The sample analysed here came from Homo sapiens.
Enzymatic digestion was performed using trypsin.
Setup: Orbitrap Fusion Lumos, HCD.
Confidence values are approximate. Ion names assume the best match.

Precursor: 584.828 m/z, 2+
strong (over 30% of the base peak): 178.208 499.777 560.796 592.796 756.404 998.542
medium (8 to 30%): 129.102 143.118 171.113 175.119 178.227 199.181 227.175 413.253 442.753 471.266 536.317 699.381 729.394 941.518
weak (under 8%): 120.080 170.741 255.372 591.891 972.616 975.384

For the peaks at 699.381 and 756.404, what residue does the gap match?
The match is glycine (G): gap 57.023, residue mass 57.021.

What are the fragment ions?
120.08 = imm F | 143.12 = a2 | 171.11 = b2 | 175.12 = y1 | 413.25 = b3 | 499.78 = y7++ | 536.32 = y4 | 699.38 = y5 | 756.40 = y6 | 998.54 = y7

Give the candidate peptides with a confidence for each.
1. AVK(+114.04)GYFTLR	very strong

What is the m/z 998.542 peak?
m/z 998.542 is assigned as y7, that is, the last 7 residues (KGYFTLR), charge 1+.

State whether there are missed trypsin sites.
Count: 0.